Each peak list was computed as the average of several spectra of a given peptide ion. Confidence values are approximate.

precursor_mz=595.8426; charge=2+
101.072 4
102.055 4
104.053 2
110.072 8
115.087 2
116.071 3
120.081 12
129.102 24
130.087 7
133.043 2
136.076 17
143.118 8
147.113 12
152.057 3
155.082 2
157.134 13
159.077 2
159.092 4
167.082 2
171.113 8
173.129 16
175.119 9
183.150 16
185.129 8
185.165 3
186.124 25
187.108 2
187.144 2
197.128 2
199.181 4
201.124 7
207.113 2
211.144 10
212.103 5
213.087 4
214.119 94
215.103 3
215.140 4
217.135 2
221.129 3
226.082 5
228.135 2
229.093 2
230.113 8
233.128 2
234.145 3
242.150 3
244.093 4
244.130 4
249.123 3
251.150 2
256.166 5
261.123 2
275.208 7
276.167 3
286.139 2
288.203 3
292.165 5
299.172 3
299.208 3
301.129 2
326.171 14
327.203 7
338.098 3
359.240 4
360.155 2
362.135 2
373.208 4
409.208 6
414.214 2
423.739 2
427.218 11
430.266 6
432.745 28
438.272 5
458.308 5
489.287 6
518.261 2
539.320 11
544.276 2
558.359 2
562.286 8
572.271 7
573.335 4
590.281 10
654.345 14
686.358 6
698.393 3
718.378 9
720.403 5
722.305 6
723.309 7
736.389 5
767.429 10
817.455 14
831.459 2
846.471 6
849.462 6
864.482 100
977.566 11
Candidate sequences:
1. [Carbamyl]-GILPIDTYKK, probability 0.99
Mods: carbamylation on the N-terminus
Calculated mass: 1189.6707 Da
Explained intensity: 59%
Bonds covered: 8 of 9
Order taken from the database: G1-I2
Peak assignments: 864.482 (y7), 214.119 (b2), 432.745 (y7^2), 186.124 (a2), 129.102 (y1-18), 136.076 (immonium Y), 183.150 (internal LP-28), 326.171 (internal PID), 654.345 (y5), 147.113 (y1), 427.218 (internal PIDT), 539.320 (y4), 977.566 (y8), 211.144 (internal LP), 767.429 (y6), 590.281 (internal PIDTY), 718.378 (internal PIDTYK), 327.203 (b3), 275.208 (y2), 130.087 (y1-17), 489.287 (y8^2), 846.471 (y7-18), 438.272 (y3), 292.165 (internal YK), 299.208 (a3), 423.739 (y7-18^2)

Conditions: The sample was sourced from Escherichia coli. The fragmentation method was HCD.